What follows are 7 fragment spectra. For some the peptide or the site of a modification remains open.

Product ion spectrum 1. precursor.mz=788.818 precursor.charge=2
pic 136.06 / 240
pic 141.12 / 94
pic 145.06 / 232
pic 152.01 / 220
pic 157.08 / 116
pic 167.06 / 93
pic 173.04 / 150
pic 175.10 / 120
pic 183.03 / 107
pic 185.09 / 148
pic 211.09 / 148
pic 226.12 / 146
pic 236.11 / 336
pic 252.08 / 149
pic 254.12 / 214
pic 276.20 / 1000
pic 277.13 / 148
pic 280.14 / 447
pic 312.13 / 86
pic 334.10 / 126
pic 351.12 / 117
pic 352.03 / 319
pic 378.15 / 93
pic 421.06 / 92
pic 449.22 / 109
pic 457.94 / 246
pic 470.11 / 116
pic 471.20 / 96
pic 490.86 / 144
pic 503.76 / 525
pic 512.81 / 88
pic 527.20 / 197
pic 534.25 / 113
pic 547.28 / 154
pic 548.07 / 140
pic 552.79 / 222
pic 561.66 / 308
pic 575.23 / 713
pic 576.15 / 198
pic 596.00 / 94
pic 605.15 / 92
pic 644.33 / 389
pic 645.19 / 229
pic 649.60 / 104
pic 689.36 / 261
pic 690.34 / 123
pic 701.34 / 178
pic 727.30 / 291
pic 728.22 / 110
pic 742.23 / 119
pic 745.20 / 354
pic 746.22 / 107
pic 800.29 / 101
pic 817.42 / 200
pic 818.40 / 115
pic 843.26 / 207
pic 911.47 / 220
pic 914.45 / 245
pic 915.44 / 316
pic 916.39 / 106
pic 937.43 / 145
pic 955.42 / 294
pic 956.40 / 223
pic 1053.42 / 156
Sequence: TAPSS(+79.97)PLTS(+79.97)PSDTR
Certainty: fair
Next best: TAPS(+79.97)SPLTS(+79.97)PSDTR (speculative)
The peaks do not settle the modification site.
Source protein: Testis-expressed protein 2 (Tex2, Q6ZPJ0) | Observed mass: 1575.621 Da
Peak identities for the leading candidate:
pic 136.06 / 240 "n/a"
pic 141.12 / 94 "n/a"
pic 145.06 / 232 "a2"
pic 152.01 / 220 "n/a"
pic 157.08 / 116 "y1-H2O"
pic 167.06 / 93 "n/a"
pic 173.04 / 150 "b2"
pic 175.10 / 120 "y1"
pic 183.03 / 107 "n/a"
pic 185.09 / 148 "n/a"
pic 211.09 / 148 "n/a"
pic 226.12 / 146 "n/a"
pic 236.11 / 336 "n/a"
pic 252.08 / 149 "b3-H2O"
pic 254.12 / 214 "n/a"
pic 276.20 / 1000 "y2"
pic 277.13 / 148 "n/a"
pic 280.14 / 447 "n/a"
pic 312.13 / 86 "n/a"
pic 334.10 / 126 "n/a"
pic 351.12 / 117 "n/a"
pic 352.03 / 319 "n/a"
pic 378.15 / 93 "n/a"
pic 421.06 / 92 "n/a"
pic 449.22 / 109 "n/a"
pic 457.94 / 246 "n/a"
pic 470.11 / 116 "n/a"
pic 471.20 / 96 "n/a"
pic 490.86 / 144 "n/a"
pic 503.76 / 525 "n/a"
pic 512.81 / 88 "n/a"
pic 527.20 / 197 "y9++"
pic 534.25 / 113 "n/a"
pic 547.28 / 154 "n/a"
pic 548.07 / 140 "n/a"
pic 552.79 / 222 "n/a"
pic 561.66 / 308 "y10-H3PO4++"
pic 575.23 / 713 "y5"
pic 576.15 / 198 "y5 iso1"
pic 596.00 / 94 "n/a"
pic 605.15 / 92 "n/a"
pic 644.33 / 389 "y6-H3PO4"
pic 645.19 / 229 "n/a"
pic 649.60 / 104 "n/a"
pic 689.36 / 261 "n/a"
pic 690.34 / 123 "n/a"
pic 701.34 / 178 "n/a"
pic 727.30 / 291 "n/a"
pic 728.22 / 110 "n/a"
pic 742.23 / 119 "y6"
pic 745.20 / 354 "y7-H3PO4"
pic 746.22 / 107 "y7-H3PO4 iso1"
pic 800.29 / 101 "n/a"
pic 817.42 / 200 "b8-H2O"
pic 818.40 / 115 "b8-H2O iso1"
pic 843.26 / 207 "y7"
pic 911.47 / 220 "n/a"
pic 914.45 / 245 "n/a"
pic 915.44 / 316 "n/a"
pic 916.39 / 106 "n/a"
pic 937.43 / 145 "n/a"
pic 955.42 / 294 "y9-H3PO4"
pic 956.40 / 223 "n/a"
pic 1053.42 / 156 "y9"

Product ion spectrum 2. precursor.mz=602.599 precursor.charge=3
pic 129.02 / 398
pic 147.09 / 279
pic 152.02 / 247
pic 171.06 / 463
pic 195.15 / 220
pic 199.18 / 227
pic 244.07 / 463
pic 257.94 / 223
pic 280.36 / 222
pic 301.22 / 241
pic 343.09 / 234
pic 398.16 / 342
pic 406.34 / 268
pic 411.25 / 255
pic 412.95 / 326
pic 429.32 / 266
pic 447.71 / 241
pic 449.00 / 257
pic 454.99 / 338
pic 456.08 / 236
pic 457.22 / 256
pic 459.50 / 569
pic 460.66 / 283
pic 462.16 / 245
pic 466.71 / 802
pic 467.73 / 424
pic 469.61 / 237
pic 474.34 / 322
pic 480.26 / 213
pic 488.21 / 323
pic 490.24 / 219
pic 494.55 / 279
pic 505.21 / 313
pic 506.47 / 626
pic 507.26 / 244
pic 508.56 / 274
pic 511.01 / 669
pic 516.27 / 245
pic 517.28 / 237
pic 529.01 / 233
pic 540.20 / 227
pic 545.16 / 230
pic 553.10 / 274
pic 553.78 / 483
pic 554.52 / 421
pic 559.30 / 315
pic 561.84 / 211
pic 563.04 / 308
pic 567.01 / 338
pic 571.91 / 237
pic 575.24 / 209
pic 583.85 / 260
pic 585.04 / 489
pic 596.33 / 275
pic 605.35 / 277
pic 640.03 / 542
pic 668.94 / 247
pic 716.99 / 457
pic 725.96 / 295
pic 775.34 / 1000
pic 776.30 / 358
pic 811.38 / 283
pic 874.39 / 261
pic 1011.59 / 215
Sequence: SSTPGS(+79.97)PTHVSSGPNASR
Certainty: speculative
Next best: S(+79.97)STPGSPTHVSSGPNASR (speculative); SST(+79.97)PGSPTHVSSGPNASR (speculative); SS(+79.97)TPGSPTHVSSGPNASR (speculative)
The peaks do not settle the modification site.
Source protein: HUWE1-associated protein modifying stress responses (Hapstr1, Q14AM7) | Observed mass: 1804.775 Da
Peak identities for the leading candidate:
pic 129.02 / 398 "n/a"
pic 147.09 / 279 "a2"
pic 152.02 / 247 "n/a"
pic 171.06 / 463 "n/a"
pic 195.15 / 220 "n/a"
pic 199.18 / 227 "n/a"
pic 244.07 / 463 "n/a"
pic 257.94 / 223 "n/a"
pic 280.36 / 222 "n/a"
pic 301.22 / 241 "y6++"
pic 343.09 / 234 "n/a"
pic 398.16 / 342 "n/a"
pic 406.34 / 268 "n/a"
pic 411.25 / 255 "n/a"
pic 412.95 / 326 "n/a"
pic 429.32 / 266 "n/a"
pic 447.71 / 241 "n/a"
pic 449.00 / 257 "n/a"
pic 454.99 / 338 "n/a"
pic 456.08 / 236 "n/a"
pic 457.22 / 256 "n/a"
pic 459.50 / 569 "n/a"
pic 460.66 / 283 "n/a"
pic 462.16 / 245 "n/a"
pic 466.71 / 802 "b9++"
pic 467.73 / 424 "n/a"
pic 469.61 / 237 "n/a"
pic 474.34 / 322 "n/a"
pic 480.26 / 213 "n/a"
pic 488.21 / 323 "n/a"
pic 490.24 / 219 "n/a"
pic 494.55 / 279 "n/a"
pic 505.21 / 313 "n/a"
pic 506.47 / 626 "y10++"
pic 507.26 / 244 "n/a"
pic 508.56 / 274 "n/a"
pic 511.01 / 669 "b11-H3PO4++ or y15+++"
pic 516.27 / 245 "b10++"
pic 517.28 / 237 "n/a"
pic 529.01 / 233 "n/a"
pic 540.20 / 227 "n/a"
pic 545.16 / 230 "n/a"
pic 553.10 / 274 "n/a"
pic 553.78 / 483 "n/a"
pic 554.52 / 421 "b12-H3PO4++"
pic 559.30 / 315 "n/a"
pic 561.84 / 211 "n/a"
pic 563.04 / 308 "n/a"
pic 567.01 / 338 "n/a"
pic 571.91 / 237 "n/a"
pic 575.24 / 209 "n/a"
pic 583.85 / 260 "n/a"
pic 585.04 / 489 "n/a"
pic 596.33 / 275 "b7-H3PO4 or y12-H2O++"
pic 605.35 / 277 "y12++"
pic 640.03 / 542 "y13-H3PO4++"
pic 668.94 / 247 "n/a"
pic 716.99 / 457 "y15-H3PO4++ or y14++"
pic 725.96 / 295 "n/a"
pic 775.34 / 1000 "y8"
pic 776.30 / 358 "y8 iso1"
pic 811.38 / 283 "n/a"
pic 874.39 / 261 "y9"
pic 1011.59 / 215 "y10"

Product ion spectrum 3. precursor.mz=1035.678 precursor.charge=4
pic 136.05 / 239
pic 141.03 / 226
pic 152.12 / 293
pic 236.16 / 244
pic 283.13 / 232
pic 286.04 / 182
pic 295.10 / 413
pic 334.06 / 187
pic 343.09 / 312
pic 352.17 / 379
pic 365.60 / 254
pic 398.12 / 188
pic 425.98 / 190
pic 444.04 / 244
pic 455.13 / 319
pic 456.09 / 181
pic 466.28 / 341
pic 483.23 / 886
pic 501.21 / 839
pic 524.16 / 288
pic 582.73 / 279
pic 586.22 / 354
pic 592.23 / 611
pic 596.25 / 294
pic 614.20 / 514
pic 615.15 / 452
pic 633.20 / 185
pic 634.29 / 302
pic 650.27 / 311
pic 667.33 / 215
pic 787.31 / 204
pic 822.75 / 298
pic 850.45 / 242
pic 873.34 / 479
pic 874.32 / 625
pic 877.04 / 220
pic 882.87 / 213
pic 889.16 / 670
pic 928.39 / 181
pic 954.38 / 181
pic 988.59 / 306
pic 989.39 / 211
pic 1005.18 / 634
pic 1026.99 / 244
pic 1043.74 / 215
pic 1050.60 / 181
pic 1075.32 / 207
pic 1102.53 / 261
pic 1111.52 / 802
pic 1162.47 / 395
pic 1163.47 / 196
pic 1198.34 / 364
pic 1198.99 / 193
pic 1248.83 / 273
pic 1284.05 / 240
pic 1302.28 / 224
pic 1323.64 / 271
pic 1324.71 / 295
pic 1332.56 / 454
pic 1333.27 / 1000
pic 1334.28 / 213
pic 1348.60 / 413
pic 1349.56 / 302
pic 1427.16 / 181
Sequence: S(+79.97)ASDTGIPSS(+79.97)PQGMPATSSPDHGDHTLSVSSDSGHSTASAR
Certainty: tentative
Next best: SAS(+79.97)DTGIPSS(+79.97)PQGMPATSSPDHGDHTLSVSSDSGHSTASAR (speculative); S(+79.97)ASDTGIPS(+79.97)SPQGMPATSSPDHGDHTLSVSSDSGHSTASAR (speculative); SAS(+79.97)DTGIPS(+79.97)SPQGMPATSSPDHGDHTLSVSSDSGHSTASAR (speculative)
The peaks do not settle the modification site.
Source protein: Tensin-3 (Tns3, Q5SSZ5) | Observed mass: 4138.683 Da
Peak identities for the leading candidate:
pic 136.05 / 239 "n/a"
pic 141.03 / 226 "b2-H3PO4"
pic 152.12 / 293 "n/a"
pic 236.16 / 244 "n/a"
pic 283.13 / 232 "n/a"
pic 286.04 / 182 "n/a"
pic 295.10 / 413 "n/a"
pic 334.06 / 187 "n/a"
pic 343.09 / 312 "b4-H3PO4"
pic 352.17 / 379 "n/a"
pic 365.60 / 254 "n/a"
pic 398.12 / 188 "n/a"
pic 425.98 / 190 "n/a"
pic 444.04 / 244 "n/a"
pic 455.13 / 319 "n/a"
pic 456.09 / 181 "n/a"
pic 466.28 / 341 "n/a"
pic 483.23 / 886 "n/a"
pic 501.21 / 839 "b6-H3PO4"
pic 524.16 / 288 "b5-H2O"
pic 582.73 / 279 "n/a"
pic 586.22 / 354 "n/a"
pic 592.23 / 611 "y6"
pic 596.25 / 294 "n/a"
pic 614.20 / 514 "b7-H3PO4"
pic 615.15 / 452 "n/a"
pic 633.20 / 185 "n/a"
pic 634.29 / 302 "n/a"
pic 650.27 / 311 "n/a"
pic 667.33 / 215 "n/a"
pic 787.31 / 204 "b15++"
pic 822.75 / 298 "b16++"
pic 850.45 / 242 "y17++ or y26-H2O+++"
pic 873.34 / 479 "y9"
pic 874.32 / 625 "n/a"
pic 877.04 / 220 "n/a"
pic 882.87 / 213 "n/a"
pic 889.16 / 670 "n/a"
pic 928.39 / 181 "n/a"
pic 954.38 / 181 "n/a"
pic 988.59 / 306 "y10"
pic 989.39 / 211 "n/a"
pic 1005.18 / 634 "y20++"
pic 1026.99 / 244 "n/a"
pic 1043.74 / 215 "n/a"
pic 1050.60 / 181 "n/a"
pic 1075.32 / 207 "y11"
pic 1102.53 / 261 "n/a"
pic 1111.52 / 802 "n/a"
pic 1162.47 / 395 "y12"
pic 1163.47 / 196 "n/a"
pic 1198.34 / 364 "y24++"
pic 1198.99 / 193 "n/a"
pic 1248.83 / 273 "y25++"
pic 1284.05 / 240 "y26++"
pic 1302.28 / 224 "n/a"
pic 1323.64 / 271 "y27-H2O++"
pic 1324.71 / 295 "n/a"
pic 1332.56 / 454 "y27++"
pic 1333.27 / 1000 "n/a"
pic 1334.28 / 213 "n/a"
pic 1348.60 / 413 "y14"
pic 1349.56 / 302 "y14 iso1"
pic 1427.16 / 181 "n/a"

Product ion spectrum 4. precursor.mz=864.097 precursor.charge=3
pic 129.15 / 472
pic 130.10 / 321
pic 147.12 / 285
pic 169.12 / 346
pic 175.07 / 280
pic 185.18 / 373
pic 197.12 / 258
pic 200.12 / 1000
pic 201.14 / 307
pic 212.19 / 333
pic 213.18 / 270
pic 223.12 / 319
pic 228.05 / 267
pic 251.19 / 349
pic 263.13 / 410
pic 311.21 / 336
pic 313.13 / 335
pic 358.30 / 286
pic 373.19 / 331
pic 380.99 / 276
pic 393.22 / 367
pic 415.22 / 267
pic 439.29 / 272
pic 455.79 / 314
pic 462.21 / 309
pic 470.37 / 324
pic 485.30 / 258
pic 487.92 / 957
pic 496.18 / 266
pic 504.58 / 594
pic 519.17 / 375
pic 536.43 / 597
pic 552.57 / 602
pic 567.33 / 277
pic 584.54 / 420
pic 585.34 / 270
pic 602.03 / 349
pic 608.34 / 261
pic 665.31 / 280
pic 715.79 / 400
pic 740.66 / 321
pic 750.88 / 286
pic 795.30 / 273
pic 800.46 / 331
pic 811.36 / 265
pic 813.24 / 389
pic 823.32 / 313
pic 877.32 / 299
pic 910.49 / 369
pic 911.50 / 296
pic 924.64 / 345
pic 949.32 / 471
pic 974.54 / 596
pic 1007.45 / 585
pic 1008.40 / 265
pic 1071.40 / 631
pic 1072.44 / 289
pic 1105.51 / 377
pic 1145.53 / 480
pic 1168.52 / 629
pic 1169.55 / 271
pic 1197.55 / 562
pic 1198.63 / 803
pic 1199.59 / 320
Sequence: unknown
Observed mass: 2589.269 Da

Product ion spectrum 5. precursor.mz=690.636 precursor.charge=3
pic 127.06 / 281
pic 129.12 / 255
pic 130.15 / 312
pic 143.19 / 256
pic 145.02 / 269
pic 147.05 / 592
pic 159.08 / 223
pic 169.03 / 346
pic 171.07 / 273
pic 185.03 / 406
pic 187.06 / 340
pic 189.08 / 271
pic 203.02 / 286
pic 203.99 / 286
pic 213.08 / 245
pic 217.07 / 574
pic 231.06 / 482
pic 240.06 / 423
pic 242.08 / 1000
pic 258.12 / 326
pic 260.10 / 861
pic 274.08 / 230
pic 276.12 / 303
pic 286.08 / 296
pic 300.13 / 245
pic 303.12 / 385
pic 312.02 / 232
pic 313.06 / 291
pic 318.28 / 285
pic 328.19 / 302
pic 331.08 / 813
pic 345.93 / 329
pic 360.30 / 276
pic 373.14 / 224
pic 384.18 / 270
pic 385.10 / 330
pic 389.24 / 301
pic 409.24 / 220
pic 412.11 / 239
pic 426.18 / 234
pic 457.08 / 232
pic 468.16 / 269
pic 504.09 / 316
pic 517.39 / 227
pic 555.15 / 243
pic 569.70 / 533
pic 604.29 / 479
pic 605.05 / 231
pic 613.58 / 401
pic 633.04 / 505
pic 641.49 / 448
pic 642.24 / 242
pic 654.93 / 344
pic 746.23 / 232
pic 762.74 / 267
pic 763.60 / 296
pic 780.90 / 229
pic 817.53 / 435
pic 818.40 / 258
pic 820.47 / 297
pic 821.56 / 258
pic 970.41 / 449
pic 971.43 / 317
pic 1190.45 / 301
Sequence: GSDAVSETSS(+79.97)VSHIEDLEK
Certainty: fair
Next best: GSDAVSETS(+79.97)SVSHIEDLEK (speculative); GSDAVSETSSVS(+79.97)HIEDLEK (speculative)
The peaks do not settle the modification site.
Source protein: Pyridoxal-dependent decarboxylase domain-containing protein 1 (Pdxdc1, Q99K01) | Observed mass: 2068.886 Da
Peak identities for the leading candidate:
pic 127.06 / 281 "b2-H2O"
pic 129.12 / 255 "y1-H2O"
pic 130.15 / 312 "n/a"
pic 143.19 / 256 "n/a"
pic 145.02 / 269 "b2"
pic 147.05 / 592 "y1"
pic 159.08 / 223 "n/a"
pic 169.03 / 346 "n/a"
pic 171.07 / 273 "n/a"
pic 185.03 / 406 "n/a"
pic 187.06 / 340 "n/a"
pic 189.08 / 271 "n/a"
pic 203.02 / 286 "n/a"
pic 203.99 / 286 "n/a"
pic 213.08 / 245 "n/a"
pic 217.07 / 574 "n/a"
pic 231.06 / 482 "n/a"
pic 240.06 / 423 "n/a"
pic 242.08 / 1000 "n/a"
pic 258.12 / 326 "n/a"
pic 260.10 / 861 "b3"
pic 274.08 / 230 "n/a"
pic 276.12 / 303 "y2"
pic 286.08 / 296 "n/a"
pic 300.13 / 245 "n/a"
pic 303.12 / 385 "n/a"
pic 312.02 / 232 "n/a"
pic 313.06 / 291 "b4-H2O"
pic 318.28 / 285 "n/a"
pic 328.19 / 302 "n/a"
pic 331.08 / 813 "b4"
pic 345.93 / 329 "n/a"
pic 360.30 / 276 "n/a"
pic 373.14 / 224 "n/a"
pic 384.18 / 270 "n/a"
pic 385.10 / 330 "n/a"
pic 389.24 / 301 "y3"
pic 409.24 / 220 "n/a"
pic 412.11 / 239 "b5-H2O"
pic 426.18 / 234 "n/a"
pic 457.08 / 232 "n/a"
pic 468.16 / 269 "n/a"
pic 504.09 / 316 "y4"
pic 517.39 / 227 "n/a"
pic 555.15 / 243 "n/a"
pic 569.70 / 533 "y10-H3PO4++"
pic 604.29 / 479 "y16+++"
pic 605.05 / 231 "n/a"
pic 613.58 / 401 "n/a"
pic 633.04 / 505 "n/a"
pic 641.49 / 448 "n/a"
pic 642.24 / 242 "n/a"
pic 654.93 / 344 "n/a"
pic 746.23 / 232 "y6"
pic 762.74 / 267 "n/a"
pic 763.60 / 296 "n/a"
pic 780.90 / 229 "n/a"
pic 817.53 / 435 "n/a"
pic 818.40 / 258 "n/a"
pic 820.47 / 297 "n/a"
pic 821.56 / 258 "n/a"
pic 970.41 / 449 "y8"
pic 971.43 / 317 "y8 iso1"
pic 1190.45 / 301 "n/a"

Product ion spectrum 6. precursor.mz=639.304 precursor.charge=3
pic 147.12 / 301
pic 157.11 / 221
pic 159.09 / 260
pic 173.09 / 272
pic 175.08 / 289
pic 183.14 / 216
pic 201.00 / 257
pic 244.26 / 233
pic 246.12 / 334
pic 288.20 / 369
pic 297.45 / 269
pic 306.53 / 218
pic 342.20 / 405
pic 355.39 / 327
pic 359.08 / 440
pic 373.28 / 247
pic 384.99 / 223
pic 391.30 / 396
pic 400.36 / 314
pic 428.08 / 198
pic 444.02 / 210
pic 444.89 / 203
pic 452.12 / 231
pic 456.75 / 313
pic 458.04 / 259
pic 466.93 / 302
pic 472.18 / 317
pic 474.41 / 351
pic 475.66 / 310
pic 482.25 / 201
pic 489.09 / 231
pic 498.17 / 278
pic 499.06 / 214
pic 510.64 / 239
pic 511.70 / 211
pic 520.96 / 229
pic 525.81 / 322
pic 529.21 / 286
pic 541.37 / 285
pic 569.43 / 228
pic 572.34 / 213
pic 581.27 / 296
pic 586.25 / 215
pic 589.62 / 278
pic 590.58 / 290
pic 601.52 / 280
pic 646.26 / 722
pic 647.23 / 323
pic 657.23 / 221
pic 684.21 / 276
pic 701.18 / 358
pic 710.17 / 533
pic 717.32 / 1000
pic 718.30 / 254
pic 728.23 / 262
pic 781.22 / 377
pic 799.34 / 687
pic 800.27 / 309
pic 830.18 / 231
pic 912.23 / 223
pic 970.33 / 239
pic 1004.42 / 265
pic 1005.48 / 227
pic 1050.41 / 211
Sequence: RSS(+79.97)SETALSSLAGDDIVK
Certainty: tentative
Next best: RSSS(+79.97)ETALSSLAGDDIVK (speculative); RS(+79.97)SSETALSSLAGDDIVK (speculative)
The peaks do not settle the modification site.
Source protein: Cerebellar degeneration-related protein 2 (Cdr2, P97817) | Observed mass: 1914.890 Da
Peak identities for the leading candidate:
pic 147.12 / 301 "y1"
pic 157.11 / 221 "b3-H3PO4++"
pic 159.09 / 260 "n/a"
pic 173.09 / 272 "n/a"
pic 175.08 / 289 "n/a"
pic 183.14 / 216 "n/a"
pic 201.00 / 257 "n/a"
pic 244.26 / 233 "b2"
pic 246.12 / 334 "y2"
pic 288.20 / 369 "n/a"
pic 297.45 / 269 "n/a"
pic 306.53 / 218 "n/a"
pic 342.20 / 405 "n/a"
pic 355.39 / 327 "n/a"
pic 359.08 / 440 "y3"
pic 373.28 / 247 "n/a"
pic 384.99 / 223 "n/a"
pic 391.30 / 396 "n/a"
pic 400.36 / 314 "b7++"
pic 428.08 / 198 "n/a"
pic 444.02 / 210 "n/a"
pic 444.89 / 203 "n/a"
pic 452.12 / 231 "n/a"
pic 456.75 / 313 "b8++"
pic 458.04 / 259 "n/a"
pic 466.93 / 302 "n/a"
pic 472.18 / 317 "n/a"
pic 474.41 / 351 "y4"
pic 475.66 / 310 "n/a"
pic 482.25 / 201 "n/a"
pic 489.09 / 231 "n/a"
pic 498.17 / 278 "b4"
pic 499.06 / 214 "n/a"
pic 510.64 / 239 "n/a"
pic 511.70 / 211 "n/a"
pic 520.96 / 229 "n/a"
pic 525.81 / 322 "n/a"
pic 529.21 / 286 "b5-H3PO4"
pic 541.37 / 285 "n/a"
pic 569.43 / 228 "n/a"
pic 572.34 / 213 "n/a"
pic 581.27 / 296 "n/a"
pic 586.25 / 215 "n/a"
pic 589.62 / 278 "n/a"
pic 590.58 / 290 "n/a"
pic 601.52 / 280 "n/a"
pic 646.26 / 722 "y6"
pic 647.23 / 323 "y6 iso1"
pic 657.23 / 221 "n/a"
pic 684.21 / 276 "n/a"
pic 701.18 / 358 "n/a"
pic 710.17 / 533 "y14++ or b6-H2O"
pic 717.32 / 1000 "y7"
pic 718.30 / 254 "y7 iso1"
pic 728.23 / 262 "b6"
pic 781.22 / 377 "b7-H2O"
pic 799.34 / 687 "b7"
pic 800.27 / 309 "b7 iso1"
pic 830.18 / 231 "y8"
pic 912.23 / 223 "b8"
pic 970.33 / 239 "n/a"
pic 1004.42 / 265 "y10"
pic 1005.48 / 227 "n/a"
pic 1050.41 / 211 "n/a"

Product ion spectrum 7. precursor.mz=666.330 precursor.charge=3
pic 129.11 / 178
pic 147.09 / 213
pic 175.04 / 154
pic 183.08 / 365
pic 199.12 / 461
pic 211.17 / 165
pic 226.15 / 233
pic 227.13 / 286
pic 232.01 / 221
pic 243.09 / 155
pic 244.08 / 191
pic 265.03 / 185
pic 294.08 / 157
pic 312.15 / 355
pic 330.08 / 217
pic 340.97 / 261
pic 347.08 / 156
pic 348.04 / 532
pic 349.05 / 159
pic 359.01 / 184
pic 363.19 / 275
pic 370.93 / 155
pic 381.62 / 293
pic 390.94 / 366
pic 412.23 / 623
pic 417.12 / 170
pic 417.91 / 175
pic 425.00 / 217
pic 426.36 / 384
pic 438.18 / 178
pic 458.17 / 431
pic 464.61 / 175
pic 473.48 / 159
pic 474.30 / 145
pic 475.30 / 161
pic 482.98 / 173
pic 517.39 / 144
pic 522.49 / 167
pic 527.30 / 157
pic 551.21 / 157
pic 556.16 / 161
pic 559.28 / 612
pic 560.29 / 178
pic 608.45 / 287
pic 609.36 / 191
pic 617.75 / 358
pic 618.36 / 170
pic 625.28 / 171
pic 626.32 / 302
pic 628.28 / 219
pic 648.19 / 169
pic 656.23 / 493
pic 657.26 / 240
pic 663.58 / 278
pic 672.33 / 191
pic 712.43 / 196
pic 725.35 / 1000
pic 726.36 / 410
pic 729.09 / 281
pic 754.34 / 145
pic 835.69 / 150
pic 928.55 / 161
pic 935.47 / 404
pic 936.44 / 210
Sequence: LPETVEHSAPLPS(+79.97)PVSTR
Certainty: firm
Share of listed intensity explained: 26% | Backbone bonds with an ion: 6 of 17 | Source protein: GON-4-like protein (Gon4l, Q9DB00) | Observed mass: 1995.968 Da | Order taken from the database: L1-P2, E3-A9, P10-L11, P12-S13, P14-V15, S16-T17
Peak identities:
pic 129.11 / 178 "n/a"
pic 147.09 / 213 "n/a"
pic 175.04 / 154 "y1"
pic 183.08 / 365 "a2"
pic 199.12 / 461 "n/a"
pic 211.17 / 165 "b2"
pic 226.15 / 233 "n/a"
pic 227.13 / 286 "n/a"
pic 232.01 / 221 "n/a"
pic 243.09 / 155 "n/a"
pic 244.08 / 191 "n/a"
pic 265.03 / 185 "n/a"
pic 294.08 / 157 "n/a"
pic 312.15 / 355 "a3"
pic 330.08 / 217 "n/a"
pic 340.97 / 261 "n/a"
pic 347.08 / 156 "n/a"
pic 348.04 / 532 "n/a"
pic 349.05 / 159 "n/a"
pic 359.01 / 184 "n/a"
pic 363.19 / 275 "y3"
pic 370.93 / 155 "n/a"
pic 381.62 / 293 "n/a"
pic 390.94 / 366 "n/a"
pic 412.23 / 623 "y7++"
pic 417.12 / 170 "n/a"
pic 417.91 / 175 "n/a"
pic 425.00 / 217 "n/a"
pic 426.36 / 384 "n/a"
pic 438.18 / 178 "n/a"
pic 458.17 / 431 "n/a"
pic 464.61 / 175 "n/a"
pic 473.48 / 159 "n/a"
pic 474.30 / 145 "n/a"
pic 475.30 / 161 "n/a"
pic 482.98 / 173 "b9++"
pic 517.39 / 144 "y9++"
pic 522.49 / 167 "n/a"
pic 527.30 / 157 "n/a"
pic 551.21 / 157 "n/a"
pic 556.16 / 161 "n/a"
pic 559.28 / 612 "y5"
pic 560.29 / 178 "y5 iso1"
pic 608.45 / 287 "n/a"
pic 609.36 / 191 "n/a"
pic 617.75 / 358 "n/a"
pic 618.36 / 170 "n/a"
pic 625.28 / 171 "n/a"
pic 626.32 / 302 "n/a"
pic 628.28 / 219 "y6-H3PO4"
pic 648.19 / 169 "n/a"
pic 656.23 / 493 "n/a"
pic 657.26 / 240 "n/a"
pic 663.58 / 278 "n/a"
pic 672.33 / 191 "n/a"
pic 712.43 / 196 "n/a"
pic 725.35 / 1000 "y7-H3PO4"
pic 726.36 / 410 "n/a"
pic 729.09 / 281 "n/a"
pic 754.34 / 145 "n/a"
pic 835.69 / 150 "n/a"
pic 928.55 / 161 "n/a"
pic 935.47 / 404 "n/a"
pic 936.44 / 210 "n/a"

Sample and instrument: Source organism: Mus musculus. MS/MS acquired on Orbitrap Fusion Lumos. Fragment tolerance: 0.5 m/z.